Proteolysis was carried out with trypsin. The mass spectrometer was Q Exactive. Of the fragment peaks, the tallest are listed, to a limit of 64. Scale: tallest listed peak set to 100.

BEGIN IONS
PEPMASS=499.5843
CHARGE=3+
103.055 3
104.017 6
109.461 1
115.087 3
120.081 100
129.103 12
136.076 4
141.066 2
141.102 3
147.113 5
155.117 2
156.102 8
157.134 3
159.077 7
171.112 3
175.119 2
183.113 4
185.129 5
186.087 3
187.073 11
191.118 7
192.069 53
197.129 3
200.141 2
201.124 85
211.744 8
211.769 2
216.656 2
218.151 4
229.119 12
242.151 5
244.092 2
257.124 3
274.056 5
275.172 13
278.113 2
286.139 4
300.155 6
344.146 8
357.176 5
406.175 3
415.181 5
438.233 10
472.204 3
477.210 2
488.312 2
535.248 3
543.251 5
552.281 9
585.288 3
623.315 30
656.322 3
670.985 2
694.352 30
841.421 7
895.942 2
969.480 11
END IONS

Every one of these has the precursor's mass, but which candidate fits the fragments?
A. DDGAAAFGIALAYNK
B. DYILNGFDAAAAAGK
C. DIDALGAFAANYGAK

Candidate C, DIDALGAFAANYGAK.

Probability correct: 0.99
Marked peaks: 120.081 is imm(F); 129.103 is y1-H2O; 136.076 is imm(Y); 147.113 is y1; 157.134 is internal-AL-CO; 159.077 is internal-DA-CO; 171.112 is internal-LG; 185.129 is internal-AL; 186.087 is internal-AN; 187.073 is internal-DA; 200.141 is y2-H2O; 201.124 is a2; 218.151 is y2; 229.119 is b2; 242.151 is internal-ALG; 257.124 is internal-AAN; 275.172 is y3; 278.113 is internal-NY; 300.155 is internal-IDA; 344.146 is b3; 357.176 is internal-DALG; 406.175 is internal-ANYG; 415.181 is b4; 438.233 is y4; 535.248 is y5-NH3; 552.281 is y5; 585.288 is b6; 623.315 is y6; 656.322 is b7; 694.352 is y7; 841.421 is y8; 969.480 is y10